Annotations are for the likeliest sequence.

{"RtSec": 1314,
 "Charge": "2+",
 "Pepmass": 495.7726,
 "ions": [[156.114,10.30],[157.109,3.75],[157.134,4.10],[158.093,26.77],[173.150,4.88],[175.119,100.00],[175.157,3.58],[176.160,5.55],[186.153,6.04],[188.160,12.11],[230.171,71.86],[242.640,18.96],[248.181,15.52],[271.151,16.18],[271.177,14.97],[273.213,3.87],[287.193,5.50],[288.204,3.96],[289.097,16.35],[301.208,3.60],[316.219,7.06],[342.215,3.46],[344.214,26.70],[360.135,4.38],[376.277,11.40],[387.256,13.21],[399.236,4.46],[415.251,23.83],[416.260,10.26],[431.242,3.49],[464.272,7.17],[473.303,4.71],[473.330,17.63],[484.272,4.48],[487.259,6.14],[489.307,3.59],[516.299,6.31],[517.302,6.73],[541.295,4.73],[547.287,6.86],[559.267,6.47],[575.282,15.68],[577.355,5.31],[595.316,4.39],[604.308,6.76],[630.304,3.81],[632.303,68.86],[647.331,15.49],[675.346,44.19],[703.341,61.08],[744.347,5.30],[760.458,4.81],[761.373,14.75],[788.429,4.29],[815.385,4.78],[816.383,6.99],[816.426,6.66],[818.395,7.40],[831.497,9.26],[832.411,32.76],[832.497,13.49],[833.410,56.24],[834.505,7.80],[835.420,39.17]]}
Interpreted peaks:
175.119	y1
230.171	cleaved tag
632.303	b4
703.341	b5
675.346	a5
158.093	y1-NH3
344.214	b1
415.251	b2
289.097	AC(+57.02)G internal
575.282	b3
647.331	y6
271.177	y2-NH3
387.256	a2
416.260	y4
316.219	a1
547.287	a3
604.308	a4
816.426	b6
559.267	y5-NH3
487.259	precursor-NH3^2+
399.236	y4-NH3
360.135	AC(+57.02)GA internal
788.429	a6
288.204	y2
630.304	y6-NH3
157.109	y1-H2O
342.215	y3-NH3
Plausible peptides:
#1 (+229.16)-NAC(+57.02)GALR, 0.99
Mods: a TMT 6/10/11-plex tag on the N-terminus and carbamidomethylation on C3; Error: +2.7 ppm; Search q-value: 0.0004; Source protein: Plakophilin-4 (Pkp4, Q68FH0); Measured neutral mass: 989.531 Da

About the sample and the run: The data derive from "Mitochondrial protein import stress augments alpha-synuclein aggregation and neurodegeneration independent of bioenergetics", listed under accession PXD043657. Organism(s): Mus musculus. Conditions of this sample: material: spinal cord, Triton X-100 insoluble fraction; extract: 0.5% Triton X-100 insoluble fraction. Protein cleavage by trypsin. Tandem mass spectra were obtained on Orbitrap Fusion Lumos.